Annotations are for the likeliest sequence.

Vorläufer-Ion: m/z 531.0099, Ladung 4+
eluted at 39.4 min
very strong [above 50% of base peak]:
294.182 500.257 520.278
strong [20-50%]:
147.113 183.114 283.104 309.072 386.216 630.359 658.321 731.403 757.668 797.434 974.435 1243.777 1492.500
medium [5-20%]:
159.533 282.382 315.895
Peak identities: y1 +K at 147.113; y6 at 630.359; y7 +T at 731.403; b3 +RTQ at 386.216; b4 +N at 500.257; b6 +AS at 658.321; b9 +NSD at 974.435
Sequence: RTQNASNSDLDSTTNANALK (0.90)
PTMs: none | Monoisotopic mass: 2120.0094 Da | Precursor mass error: +0.5 ppm | Intensity explained: 42% | Bonds covered: 7 of 19 | Neutral mass: 2120.010 Da | Order not fixed by the main ion series: R1-Q3, A5-S6, N7-D9, L10-T13, N15-L19

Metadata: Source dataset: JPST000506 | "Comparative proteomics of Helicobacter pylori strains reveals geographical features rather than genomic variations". Conditions of this sample: organism: Helicobacter pylori. The peptides come from proteins digested with trypsin.